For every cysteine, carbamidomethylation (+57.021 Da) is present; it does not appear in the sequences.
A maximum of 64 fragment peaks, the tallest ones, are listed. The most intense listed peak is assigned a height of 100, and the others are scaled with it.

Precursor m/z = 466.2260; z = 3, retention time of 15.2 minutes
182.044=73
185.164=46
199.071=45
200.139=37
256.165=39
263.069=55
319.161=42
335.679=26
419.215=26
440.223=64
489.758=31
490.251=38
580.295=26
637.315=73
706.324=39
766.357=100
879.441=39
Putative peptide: DM[Oxidation]GVVIEGPNHGR
Confidence: confident, 99%
Other possibilities: n/a
Precursor mass error: -0.2 ppm | Cleavages seen: 6 of 12 | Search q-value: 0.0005 | Order not fixed by the main ion series: D1-M2, G3-V4, P9-R13
Assigned peaks: 199.071 is b2-CH4SO | 256.165 is GVV internal | 263.069 is b2 | 319.161 is y6++ | 440.223 is y8++ | 489.758 is y9++ | 580.295 is y5 | 637.315 is y6 | 766.357 is y7 | 879.441 is y8

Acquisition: Metaproteomic analysis of biological traces recovered from historical garments to identify proteins from humans, microbes and other organisms. Thirteen textile samples were analysed. Sample conditions: material: biological traces on historical clothing; extract: SDS-PAGE single band, trypsin digest. Cleaved with trypsin. MS instrument: Orbitrap Astral.